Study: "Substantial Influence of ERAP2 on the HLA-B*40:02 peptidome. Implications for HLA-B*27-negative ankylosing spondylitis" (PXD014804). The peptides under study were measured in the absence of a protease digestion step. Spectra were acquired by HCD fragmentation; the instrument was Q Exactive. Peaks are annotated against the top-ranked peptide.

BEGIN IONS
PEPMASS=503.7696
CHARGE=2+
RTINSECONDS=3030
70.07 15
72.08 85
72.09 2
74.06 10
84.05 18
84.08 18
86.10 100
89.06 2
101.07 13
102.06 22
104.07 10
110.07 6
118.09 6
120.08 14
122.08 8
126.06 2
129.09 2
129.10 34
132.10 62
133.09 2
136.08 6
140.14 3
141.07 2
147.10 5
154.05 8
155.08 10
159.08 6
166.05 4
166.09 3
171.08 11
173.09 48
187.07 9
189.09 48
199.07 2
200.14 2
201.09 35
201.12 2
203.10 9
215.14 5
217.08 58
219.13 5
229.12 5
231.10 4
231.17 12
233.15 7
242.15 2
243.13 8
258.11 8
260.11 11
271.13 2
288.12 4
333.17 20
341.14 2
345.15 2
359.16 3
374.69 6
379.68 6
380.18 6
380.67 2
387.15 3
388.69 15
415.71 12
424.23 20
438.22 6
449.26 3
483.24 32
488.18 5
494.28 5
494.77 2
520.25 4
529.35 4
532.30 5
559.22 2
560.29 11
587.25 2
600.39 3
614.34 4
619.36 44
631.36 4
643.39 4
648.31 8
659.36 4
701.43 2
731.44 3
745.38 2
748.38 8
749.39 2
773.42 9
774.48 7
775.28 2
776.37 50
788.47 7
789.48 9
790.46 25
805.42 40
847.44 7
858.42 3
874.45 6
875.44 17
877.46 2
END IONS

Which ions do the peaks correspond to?
m/z 132.10: y1
m/z 231.17: y2
m/z 643.39: y5
m/z 790.46: y6
m/z 217.08: b2
m/z 520.25: b4
m/z 648.31: b5
m/z 776.37: b6
m/z 388.69: b6^2+
m/z 875.44: b7
m/z 438.22: b7^2+
m/z 199.07: b2-H2O
m/z 379.68: b6-H2O^2+
m/z 380.18: b6-NH3^2+
m/z 858.42: b7-NH3
m/z 189.09: a2
m/z 748.38: a6
m/z 847.44: a7
m/z 494.77: precursor-H2O^2+
m/z 560.29: internal FRQQ
m/z 72.08: immonium V
m/z 84.05: immonium E-H2O
m/z 86.10: immonium L/I
m/z 101.07: immonium Q
m/z 102.06: immonium E
m/z 120.08: immonium F

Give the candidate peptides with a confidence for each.
SEFRQQVL (near certain)
Probable second peptide in the scan: AEGEPRYAL/2 at m/z 503.25, with b2 201.09, b3 258.11, b4 387.15, y5 619.36, y7 805.42